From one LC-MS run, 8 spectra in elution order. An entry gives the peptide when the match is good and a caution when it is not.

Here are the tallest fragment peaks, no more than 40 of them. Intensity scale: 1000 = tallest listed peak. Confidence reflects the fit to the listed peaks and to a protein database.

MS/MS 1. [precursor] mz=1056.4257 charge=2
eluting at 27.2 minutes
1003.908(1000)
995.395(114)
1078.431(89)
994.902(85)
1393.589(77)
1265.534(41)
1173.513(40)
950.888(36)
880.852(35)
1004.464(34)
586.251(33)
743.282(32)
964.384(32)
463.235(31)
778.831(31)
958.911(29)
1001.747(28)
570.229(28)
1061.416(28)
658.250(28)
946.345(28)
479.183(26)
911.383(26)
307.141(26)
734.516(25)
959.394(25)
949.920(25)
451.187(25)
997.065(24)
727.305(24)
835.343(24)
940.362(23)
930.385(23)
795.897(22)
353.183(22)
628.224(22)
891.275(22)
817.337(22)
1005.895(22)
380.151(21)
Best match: TYADYESVNEC[+57.0215]ME[+57.0215]GVC[+57.0215]K, probability 0.20 / TYADYESVNEC[+57.0215]M[+57.0215]EGVC[+57.0215]K, probability 0.15 / something else, probability 0.65
The peaks do not settle the modification site.
Ions assigned, taking the likeliest candidate:
y2	307.141
b4	451.187
y4	463.235
b6	743.282
b8-H2O	911.383
y7	940.362
y16^2	1005.895

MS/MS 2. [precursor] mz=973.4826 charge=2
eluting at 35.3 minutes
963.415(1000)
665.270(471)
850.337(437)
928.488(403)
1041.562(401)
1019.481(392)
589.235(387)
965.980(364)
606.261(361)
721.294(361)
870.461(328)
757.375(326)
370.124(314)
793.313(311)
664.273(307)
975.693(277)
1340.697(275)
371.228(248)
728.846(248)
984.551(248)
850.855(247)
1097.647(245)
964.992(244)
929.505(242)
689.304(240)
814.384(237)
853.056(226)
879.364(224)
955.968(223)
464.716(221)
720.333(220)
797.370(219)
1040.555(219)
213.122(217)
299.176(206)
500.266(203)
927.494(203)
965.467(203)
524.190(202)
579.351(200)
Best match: none found

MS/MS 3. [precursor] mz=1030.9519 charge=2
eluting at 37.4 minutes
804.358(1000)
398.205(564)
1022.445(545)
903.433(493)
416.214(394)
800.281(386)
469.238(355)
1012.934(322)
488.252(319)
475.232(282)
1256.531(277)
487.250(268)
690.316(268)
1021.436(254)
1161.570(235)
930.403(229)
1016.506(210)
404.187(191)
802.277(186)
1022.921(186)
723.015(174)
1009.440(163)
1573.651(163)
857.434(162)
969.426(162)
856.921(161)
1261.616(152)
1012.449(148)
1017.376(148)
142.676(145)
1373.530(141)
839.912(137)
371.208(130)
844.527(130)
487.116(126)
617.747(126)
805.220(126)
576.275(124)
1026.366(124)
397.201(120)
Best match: none found

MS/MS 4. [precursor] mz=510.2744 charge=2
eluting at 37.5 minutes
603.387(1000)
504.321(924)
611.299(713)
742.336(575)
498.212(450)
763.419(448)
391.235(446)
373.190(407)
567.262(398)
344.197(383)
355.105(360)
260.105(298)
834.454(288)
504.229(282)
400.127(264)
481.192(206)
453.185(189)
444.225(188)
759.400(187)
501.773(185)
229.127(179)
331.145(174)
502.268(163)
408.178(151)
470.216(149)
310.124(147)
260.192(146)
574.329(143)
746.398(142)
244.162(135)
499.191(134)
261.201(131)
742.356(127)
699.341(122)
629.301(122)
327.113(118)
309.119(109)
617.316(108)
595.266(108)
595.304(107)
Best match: [+57.0215]-QAC[+57.0215]VLMIK, probability 0.35 / something else, probability 0.65
Ions assigned:
a2	229.127
internal-C[+57.0215]V	260.105
y2	260.192
internal-VLM	344.197
internal-C[+57.0215]VL	373.190
y3	391.235
b3-NH3	400.127
internal-AC[+57.0215]VL	444.225
b4-H2O	498.212
b4-NH3	499.191
internal-C[+57.0215]VLM	504.229
y4	504.321
y5	603.387
b5-H2O	611.299
b5	629.301
b6-H2O	742.336
y6-NH3	746.398
y6	763.419
y7	834.454

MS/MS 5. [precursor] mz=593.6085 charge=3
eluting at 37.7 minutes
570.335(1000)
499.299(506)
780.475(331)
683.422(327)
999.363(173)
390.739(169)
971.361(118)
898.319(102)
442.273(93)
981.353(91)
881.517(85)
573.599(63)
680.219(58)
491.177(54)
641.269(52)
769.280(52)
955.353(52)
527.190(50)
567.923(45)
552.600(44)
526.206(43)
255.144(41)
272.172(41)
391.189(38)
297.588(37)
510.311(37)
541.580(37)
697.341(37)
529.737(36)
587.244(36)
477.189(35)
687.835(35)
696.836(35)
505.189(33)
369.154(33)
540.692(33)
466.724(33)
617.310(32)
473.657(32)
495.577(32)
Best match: GGGSQDSSAETPLAGGLPR + a sodium ion in place of a proton (+21.982 Da) (site open), probability 0.40 / something else, probability 0.60
Ions assigned:
y2-NH3	255.144
y2	272.172
b5-H2O	369.154
y8^2	390.739
y4	442.273
y5	499.299
y6	570.335
y7	683.422
y14-H2O^2	687.835
y14^2	696.836
y14^2 iso1	697.341
y8	780.475
y9	881.517
b10	898.319
a11	971.361
b11-H2O	981.353
b11	999.363

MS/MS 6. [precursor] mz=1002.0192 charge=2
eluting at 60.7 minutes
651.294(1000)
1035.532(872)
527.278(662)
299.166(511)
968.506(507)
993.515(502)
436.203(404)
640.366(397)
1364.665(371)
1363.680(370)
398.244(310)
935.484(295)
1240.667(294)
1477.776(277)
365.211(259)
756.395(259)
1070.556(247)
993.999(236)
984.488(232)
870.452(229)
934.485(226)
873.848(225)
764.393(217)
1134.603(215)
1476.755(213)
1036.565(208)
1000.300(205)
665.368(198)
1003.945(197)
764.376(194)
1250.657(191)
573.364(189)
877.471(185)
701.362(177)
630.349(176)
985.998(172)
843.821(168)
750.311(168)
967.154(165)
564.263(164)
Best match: [+57.0215]-LQVELDNVTGLLSQSDSK, probability 0.75 / something else, probability 0.25
Ions assigned:
b3	398.244
y4	436.203
b4	527.278
y5	564.263
b5	640.366
y6	651.294
y7	764.376
y8	877.471
y9	934.485
b8	968.506
precursor-NH3^2	993.515
y10	1035.532
y11	1134.603
y13	1363.680
y14	1476.755

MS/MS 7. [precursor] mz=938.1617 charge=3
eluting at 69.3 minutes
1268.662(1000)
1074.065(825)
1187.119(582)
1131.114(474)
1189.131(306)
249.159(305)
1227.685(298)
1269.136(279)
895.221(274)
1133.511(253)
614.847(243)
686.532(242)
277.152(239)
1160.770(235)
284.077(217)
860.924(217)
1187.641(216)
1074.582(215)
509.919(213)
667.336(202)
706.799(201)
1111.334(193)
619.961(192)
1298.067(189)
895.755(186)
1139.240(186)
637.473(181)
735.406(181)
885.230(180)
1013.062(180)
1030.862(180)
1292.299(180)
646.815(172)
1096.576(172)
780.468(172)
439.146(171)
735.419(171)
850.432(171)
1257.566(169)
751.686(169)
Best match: LYYNLDDIAYVGK[+57.0215]PLVDIETEALK, probability 0.10 / LYYNLDDIAYVGKPLVDIETE[+57.0215]ALK, probability 0.10 / LYYNLDDIAYVGKPLVDIE[+57.0215]TEALK, probability 0.05 / LYYNLDDIAYVGKPLVD[+57.0215]IETEALK, probability 0.05 / something else, probability 0.70
The peaks do not settle the modification site.
Ions assigned, taking the likeliest candidate:
a2	249.159
b2	277.152
b5	667.336
y13^2	735.419
y21^2	1187.119
y11	1227.685
y22^2	1268.662

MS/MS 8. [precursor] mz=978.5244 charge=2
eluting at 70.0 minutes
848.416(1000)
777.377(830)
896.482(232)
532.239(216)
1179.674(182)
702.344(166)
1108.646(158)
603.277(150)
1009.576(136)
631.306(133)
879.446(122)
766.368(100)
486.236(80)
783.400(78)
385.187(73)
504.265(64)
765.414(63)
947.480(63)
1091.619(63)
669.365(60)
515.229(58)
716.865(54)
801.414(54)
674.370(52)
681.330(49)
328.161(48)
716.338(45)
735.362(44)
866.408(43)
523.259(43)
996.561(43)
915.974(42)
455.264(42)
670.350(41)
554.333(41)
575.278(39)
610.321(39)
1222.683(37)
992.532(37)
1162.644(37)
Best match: INNVIDNLIVAPGTFEVQ, probability 0.90
Modifications: none | Elemental formula: C88H142N22O28 | Mass error: -1.1 ppm | Matched intensity: 73% | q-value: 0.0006
Ions assigned:
internal-NNV	328.161
internal-PGTFE	532.239
b5	554.333
internal-PGTFEV	631.306
b6	669.365
b7-NH3	766.368
y7	777.377
b7	783.400
y8	848.416
b8-NH3	879.446
b8	896.482
y9	947.480
b9-NH3	992.532
b9	1009.576
b10-NH3	1091.619
b10	1108.646
b11-NH3	1162.644
b11	1179.674

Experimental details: Sample species: Homo sapiens. Proteins were digested with trypsin.